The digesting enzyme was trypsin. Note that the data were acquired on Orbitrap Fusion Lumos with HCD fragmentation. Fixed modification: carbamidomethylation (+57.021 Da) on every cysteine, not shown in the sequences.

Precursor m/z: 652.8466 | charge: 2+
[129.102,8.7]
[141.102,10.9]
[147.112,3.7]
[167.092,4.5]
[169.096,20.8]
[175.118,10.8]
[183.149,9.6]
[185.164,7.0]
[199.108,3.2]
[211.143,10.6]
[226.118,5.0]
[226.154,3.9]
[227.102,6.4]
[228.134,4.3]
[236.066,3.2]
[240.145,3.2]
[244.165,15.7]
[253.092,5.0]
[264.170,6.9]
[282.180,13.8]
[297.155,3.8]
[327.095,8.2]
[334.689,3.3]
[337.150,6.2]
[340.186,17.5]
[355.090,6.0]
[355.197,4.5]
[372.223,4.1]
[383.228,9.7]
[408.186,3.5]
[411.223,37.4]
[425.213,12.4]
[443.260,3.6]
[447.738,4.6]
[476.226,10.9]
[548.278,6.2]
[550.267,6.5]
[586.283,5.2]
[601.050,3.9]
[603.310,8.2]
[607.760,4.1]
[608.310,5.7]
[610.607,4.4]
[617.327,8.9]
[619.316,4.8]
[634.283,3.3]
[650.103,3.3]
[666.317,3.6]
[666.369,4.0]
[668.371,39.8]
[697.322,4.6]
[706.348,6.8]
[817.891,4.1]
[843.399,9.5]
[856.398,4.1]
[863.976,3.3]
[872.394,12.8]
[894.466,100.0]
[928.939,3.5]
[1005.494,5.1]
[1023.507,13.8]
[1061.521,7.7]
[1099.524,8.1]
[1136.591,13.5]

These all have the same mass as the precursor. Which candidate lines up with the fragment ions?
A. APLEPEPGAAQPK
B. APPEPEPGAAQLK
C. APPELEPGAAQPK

APLEPEPGAAQPK, choice A. Matches (b and y ions) = 15 for A, 4 for B and 10 for C.

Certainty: firm, 99%
Peaks accounted for: 894.466 y9+, 668.371 y7+, 411.223 b4+, 169.096 b2+, 340.186 PLE internal, 244.165 y2+, 282.180 b3+, 1023.507 y10+, 1136.591 y11+, 425.213 PGAAQ internal, 141.102 a2+, 211.143 PL internal, 383.228 a4+, 183.149 PL-CO internal, 617.327 y12++, 129.102 y1-H2O+, 1061.521 b11+, 264.170 b3-H2O+, 227.102 EP internal, 1005.494 y10-H2O+, 226.118 QP internal, 447.738 y9++, 355.197 y3-NH3+, 372.223 y3+, 226.154 y2-H2O+, 297.155 AQP internal, 147.112 y1+, 443.260 y4+, 334.689 y7++, 199.108 EP-CO internal